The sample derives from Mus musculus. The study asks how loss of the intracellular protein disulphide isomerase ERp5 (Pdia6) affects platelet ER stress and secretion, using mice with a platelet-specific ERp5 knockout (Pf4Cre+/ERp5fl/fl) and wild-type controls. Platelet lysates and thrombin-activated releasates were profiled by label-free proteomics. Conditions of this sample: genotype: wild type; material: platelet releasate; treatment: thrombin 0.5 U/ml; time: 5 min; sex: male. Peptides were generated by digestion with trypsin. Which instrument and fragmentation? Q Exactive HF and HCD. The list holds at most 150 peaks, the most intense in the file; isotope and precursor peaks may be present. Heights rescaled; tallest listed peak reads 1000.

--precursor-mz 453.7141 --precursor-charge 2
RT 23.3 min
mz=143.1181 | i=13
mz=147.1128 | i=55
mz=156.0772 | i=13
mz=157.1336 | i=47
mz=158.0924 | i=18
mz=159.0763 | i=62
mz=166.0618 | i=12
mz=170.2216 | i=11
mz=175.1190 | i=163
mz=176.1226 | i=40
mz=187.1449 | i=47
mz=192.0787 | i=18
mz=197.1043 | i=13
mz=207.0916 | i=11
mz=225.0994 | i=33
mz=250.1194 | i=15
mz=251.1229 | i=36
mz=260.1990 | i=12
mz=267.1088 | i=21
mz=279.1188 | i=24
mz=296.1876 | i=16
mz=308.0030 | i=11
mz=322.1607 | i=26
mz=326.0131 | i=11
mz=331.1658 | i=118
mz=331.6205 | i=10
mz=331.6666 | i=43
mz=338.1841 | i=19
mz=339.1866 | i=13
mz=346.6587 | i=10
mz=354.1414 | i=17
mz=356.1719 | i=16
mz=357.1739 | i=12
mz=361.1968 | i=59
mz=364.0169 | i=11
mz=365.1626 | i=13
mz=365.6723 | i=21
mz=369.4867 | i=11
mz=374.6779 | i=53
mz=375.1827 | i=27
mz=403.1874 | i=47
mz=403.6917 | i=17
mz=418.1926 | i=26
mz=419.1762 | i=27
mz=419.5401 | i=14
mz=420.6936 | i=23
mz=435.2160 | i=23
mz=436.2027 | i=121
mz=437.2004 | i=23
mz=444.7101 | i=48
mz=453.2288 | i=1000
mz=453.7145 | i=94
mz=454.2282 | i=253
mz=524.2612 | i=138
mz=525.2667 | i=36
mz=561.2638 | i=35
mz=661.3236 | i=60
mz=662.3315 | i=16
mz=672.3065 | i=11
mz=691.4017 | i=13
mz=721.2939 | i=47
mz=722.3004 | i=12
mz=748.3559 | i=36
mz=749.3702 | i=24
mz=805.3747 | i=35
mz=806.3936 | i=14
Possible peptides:
  TGSHYWR	0.99
PTMs: none | Monoisotopic mass: 905.4144 Da | Precursor error: -0.8 ppm | Intensity explained: 35% | Bond coverage: 6 of 6 | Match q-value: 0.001 | Protein: Hemopexin (Hpx, Q91X72) | Position in protein: 276-282 | Protein's organism: Mus musculus | Termini: one end was not made by the enzyme | Residues the ladder does not order: none
Interpreted peaks:
175.1190,y1
361.1968,y2
524.2612,y3
661.3236,y4
331.1658,y4^2+
748.3559,y5
374.6779,y5^2+
805.3747,y6
403.1874,y6^2+
159.0763,b2
158.0924,y1-NH3
365.6723,y5-H2O^2+
365.1626,b4-H2O
444.7101,p-H2O^2+
453.7145,p^2+
197.1043,SH-CO internal
225.0994,SH internal
176.1226,y1 isotope
331.6666,y4^2+ isotope
375.1827,y5^2+ isotope
403.6917,y6^2+ isotope
525.2667,y3 isotope
662.3315,y4 isotope